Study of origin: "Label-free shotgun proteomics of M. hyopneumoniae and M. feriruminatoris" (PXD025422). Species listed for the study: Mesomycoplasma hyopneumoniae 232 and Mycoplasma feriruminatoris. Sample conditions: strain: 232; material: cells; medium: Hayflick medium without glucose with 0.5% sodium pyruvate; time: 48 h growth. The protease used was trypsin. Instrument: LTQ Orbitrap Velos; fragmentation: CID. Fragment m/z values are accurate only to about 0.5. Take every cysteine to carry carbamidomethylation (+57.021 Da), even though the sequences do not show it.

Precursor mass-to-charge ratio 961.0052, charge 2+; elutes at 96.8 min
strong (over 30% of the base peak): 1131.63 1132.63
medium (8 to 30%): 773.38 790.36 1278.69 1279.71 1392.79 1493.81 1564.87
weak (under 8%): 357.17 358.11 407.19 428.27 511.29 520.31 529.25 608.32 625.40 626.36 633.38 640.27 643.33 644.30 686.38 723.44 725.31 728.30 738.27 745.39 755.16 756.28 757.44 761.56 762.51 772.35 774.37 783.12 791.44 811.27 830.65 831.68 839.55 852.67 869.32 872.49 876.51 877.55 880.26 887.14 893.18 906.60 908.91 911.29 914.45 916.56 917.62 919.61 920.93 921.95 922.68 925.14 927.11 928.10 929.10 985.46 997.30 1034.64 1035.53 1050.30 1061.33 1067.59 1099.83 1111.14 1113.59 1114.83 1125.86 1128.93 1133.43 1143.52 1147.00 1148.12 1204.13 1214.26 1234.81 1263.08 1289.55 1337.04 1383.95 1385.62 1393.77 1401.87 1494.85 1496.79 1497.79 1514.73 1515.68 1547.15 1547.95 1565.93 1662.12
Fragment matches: y3 +FLK (407.19), y4 +I (520.31), y6 +QI (761.56), y7 +D (876.51), y9 +SA (1034.64), y10 +P (1131.63), y11 +F (1278.69), y12 +N (1392.79), y13 +T (1493.81), y14 +A (1564.87), y15++ +I (839.55), b3 +NEI (357.17), b4 +A (428.27), b6 +TN (643.33), b7 +F (790.36), b14 (1514.73), b6-H2O (625.40), b6-NH3 (626.36), b7-H2O (772.35), b7-NH3 (773.38), b14-NH3 (1497.79), b3 M+1 (358.11), y6 M+1 (762.51), b7-NH3 M+1 (774.37), b7 M+1 (791.44), y7 M+1 (877.55), y9 M+1 (1035.53), y10 M+1 (1132.63), y11 M+1 (1279.71), y12 M+1 (1393.77), y13 M+1 (1494.85), b14 M+1 (1515.68), y14 M+1 (1565.93)
Potential peptides: {"NEIATNFPSADQIIFLK": "99%"}
Modified residues: none | Formula: C88H137N21O27 | Explained intensity: 71% | Cleavages seen: 11 of 16 | Protein match: Uncharacterized protein (mhp385, Q600R9) | Protein positions: 830-846 | Protein's organism: Mesomycoplasma hyopneumoniae | Cleavage: one end was not made by the enzyme | Order taken from the database: N1-E2, S9-A10, Q12-I13, F15-K17